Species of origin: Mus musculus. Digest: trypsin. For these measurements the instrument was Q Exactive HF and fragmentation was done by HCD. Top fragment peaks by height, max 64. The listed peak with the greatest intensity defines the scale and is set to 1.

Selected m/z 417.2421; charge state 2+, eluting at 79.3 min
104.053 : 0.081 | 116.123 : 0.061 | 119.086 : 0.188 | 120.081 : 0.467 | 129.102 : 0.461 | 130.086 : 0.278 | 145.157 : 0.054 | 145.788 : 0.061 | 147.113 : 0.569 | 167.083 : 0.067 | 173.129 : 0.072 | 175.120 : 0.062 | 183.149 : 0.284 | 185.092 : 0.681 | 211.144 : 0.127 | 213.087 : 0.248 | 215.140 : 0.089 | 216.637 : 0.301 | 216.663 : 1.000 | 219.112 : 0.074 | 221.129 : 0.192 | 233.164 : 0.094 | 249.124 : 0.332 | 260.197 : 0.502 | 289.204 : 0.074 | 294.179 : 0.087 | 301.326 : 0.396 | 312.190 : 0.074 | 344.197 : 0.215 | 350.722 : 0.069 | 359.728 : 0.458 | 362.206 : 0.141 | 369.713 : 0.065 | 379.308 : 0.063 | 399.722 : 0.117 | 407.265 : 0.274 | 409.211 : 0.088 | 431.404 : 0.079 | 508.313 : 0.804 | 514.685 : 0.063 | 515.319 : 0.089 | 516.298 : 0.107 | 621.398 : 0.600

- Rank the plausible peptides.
  DPLTFLK
Estimated confidence: 0.99

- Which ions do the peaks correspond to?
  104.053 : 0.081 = unknown | 116.123 : 0.061 = unknown | 119.086 : 0.188 = unknown | 120.081 : 0.467 = immonium F | 129.102 : 0.461 = y1-H2O | 130.086 : 0.278 = y1-NH3 | 145.157 : 0.054 = unknown | 145.788 : 0.061 = unknown | 147.113 : 0.569 = y1 | 167.083 : 0.067 = unknown | 173.129 : 0.072 = unknown | 175.120 : 0.062 = unknown | 183.149 : 0.284 = internal-PL-CO | 185.092 : 0.681 = a2 | 211.144 : 0.127 = internal-PL | 213.087 : 0.248 = b2 | 215.140 : 0.089 = internal-LT | 216.637 : 0.301 = unknown | 216.663 : 1.000 = unknown | 219.112 : 0.074 = unknown | 221.129 : 0.192 = internal-TF-CO | 233.164 : 0.094 = unknown | 249.124 : 0.332 = internal-TF | 260.197 : 0.502 = y2 | 289.204 : 0.074 = unknown | 294.179 : 0.087 = internal-PLT-H2O | 301.326 : 0.396 = unknown | 312.190 : 0.074 = internal-PLT | 344.197 : 0.215 = internal-LTF-H2O | 350.722 : 0.069 = y6-H2O^2 | 359.728 : 0.458 = y6^2 | 362.206 : 0.141 = internal-LTF | 369.713 : 0.065 = unknown | 379.308 : 0.063 = unknown | 399.722 : 0.117 = unknown | 407.265 : 0.274 = y3 | 409.211 : 0.088 = b4-H2O | 431.404 : 0.079 = unknown | 508.313 : 0.804 = y4 | 514.685 : 0.063 = unknown | 515.319 : 0.089 = unknown | 516.298 : 0.107 = unknown | 621.398 : 0.600 = y5

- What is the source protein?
  Cytochrome P450 7B1 (Cyp7b1, Q60991), residues 63 to 69.

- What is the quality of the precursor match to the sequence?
  m/z calculated: 417.2420. Resulting error: +0.2 ppm.

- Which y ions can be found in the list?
  y1, y2, y3, y4, y5 and y6.

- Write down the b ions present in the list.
  b2.